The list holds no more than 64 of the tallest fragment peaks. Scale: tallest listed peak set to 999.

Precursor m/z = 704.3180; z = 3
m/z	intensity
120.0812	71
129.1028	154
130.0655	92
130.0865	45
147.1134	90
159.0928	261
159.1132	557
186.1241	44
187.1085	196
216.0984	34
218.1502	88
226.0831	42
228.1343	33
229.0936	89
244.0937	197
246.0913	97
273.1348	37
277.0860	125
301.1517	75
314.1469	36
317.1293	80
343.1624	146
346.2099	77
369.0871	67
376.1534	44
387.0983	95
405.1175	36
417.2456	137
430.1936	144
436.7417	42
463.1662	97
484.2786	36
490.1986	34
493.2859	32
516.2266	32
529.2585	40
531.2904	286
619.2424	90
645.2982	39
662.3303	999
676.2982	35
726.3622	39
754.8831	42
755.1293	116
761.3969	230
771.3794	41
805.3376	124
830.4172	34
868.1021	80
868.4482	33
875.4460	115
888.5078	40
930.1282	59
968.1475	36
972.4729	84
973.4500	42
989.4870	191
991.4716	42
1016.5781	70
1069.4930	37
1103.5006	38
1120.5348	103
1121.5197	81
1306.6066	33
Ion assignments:
129.1028: y1-18
130.0865: y1-17
147.1134: y1
159.0928: W immonium
159.1132: a2
187.1085: b2
216.0984: int NE-28
218.1502: y2
226.0831: int NE-18
229.0936: int NN
244.0937: int NE
246.0913: int MN
277.0860: int M(ox)E
301.1517: b3
314.1469: int NAQ
317.1293: int MNA
343.1624: int VNE
346.2099: y3
376.1534: int EVM(ox)
417.2456: y4
430.1936: b4
463.1662: int M(ox)EW
490.1986: int NEVM(ox)
529.2585: b5
531.2904: y5
645.2982: y6-17
662.3303: y6
676.2982: b6
761.3969: y7
805.3376: b7
875.4460: y8
989.4870: y9
1103.5006: y10-17
1120.5348: y10
1306.6066: y11
Rank 1: SVNEVM(ox)EWMNNVMNAQAK (prob. 99%)
Chemical formula: C87H139N25O30S3 | Monoisotopic mass: 2109.9282 Da | Intensity explained: 76% | Cleavages seen: 16 of 17 | Species: Homo sapiens | Order not shown by the fragments: S1-V2

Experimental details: This sample is of Homo sapiens origin. enzyme=trypsin. The fragments were produced by HCD.